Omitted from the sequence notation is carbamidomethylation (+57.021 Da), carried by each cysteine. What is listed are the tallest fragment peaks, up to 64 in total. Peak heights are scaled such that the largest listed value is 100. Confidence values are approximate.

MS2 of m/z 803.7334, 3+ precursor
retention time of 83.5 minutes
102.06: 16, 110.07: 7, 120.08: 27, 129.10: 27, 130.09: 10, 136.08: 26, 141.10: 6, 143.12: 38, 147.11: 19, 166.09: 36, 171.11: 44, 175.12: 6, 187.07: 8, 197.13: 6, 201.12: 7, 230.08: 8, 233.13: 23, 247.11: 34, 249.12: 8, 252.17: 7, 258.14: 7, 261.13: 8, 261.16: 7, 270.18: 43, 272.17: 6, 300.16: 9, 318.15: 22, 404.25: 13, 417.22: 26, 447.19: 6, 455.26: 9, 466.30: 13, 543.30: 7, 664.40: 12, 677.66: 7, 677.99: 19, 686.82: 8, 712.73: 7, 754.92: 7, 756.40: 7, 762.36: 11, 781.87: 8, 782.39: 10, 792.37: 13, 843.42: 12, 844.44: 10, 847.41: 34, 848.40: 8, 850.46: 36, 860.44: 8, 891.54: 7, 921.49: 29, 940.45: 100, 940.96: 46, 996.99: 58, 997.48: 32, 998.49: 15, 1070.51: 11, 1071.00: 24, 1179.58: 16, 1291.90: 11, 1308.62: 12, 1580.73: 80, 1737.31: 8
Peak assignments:
imm. E 102.06
imm. F 120.08
y1-H2O 129.10
y1-NH3 130.09
a2 143.12
y1 147.11
b2 171.11
int. GE 187.07
int. M(ox)I-CO 233.13
int. VM(ox) 247.11
b3-H2O 252.17
y2-H2O 258.14
int. M(ox)I 261.13
int. FL 261.16
b3 270.18
int. IGE 300.16
int. M(ox)IG 318.15
y3 404.25
b4 417.22
int. M(ox)IGE 447.19
b5-CH4SO 466.30
y5 664.40
y14++ 762.36
y15-H2O++ 781.87
y16++ 847.41
y7 850.46
y8 921.49
y18++ 940.45
y19++ 996.99
y20++ 1070.51
y10 1179.58
y11 1308.62
y15 1580.73
Matches:
1. GIVM(ox)IGEIGGSAEEEAADFLKEK - 0.99
Modified residues: oxidation on M4; Molecular formula: C104H169N25O38S; Share of listed intensity explained: 68%; Bond coverage: 14 of 22

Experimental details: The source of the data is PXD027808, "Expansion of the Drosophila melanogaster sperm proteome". Sample source (organism): Drosophila melanogaster. Recorded for this sample: strain: w1118; material: sperm from seminal vesicles; time: 7 days old; medium: cornmeal medium. Digestion was done with trypsin. What were the spectra measured on? Q Exactive.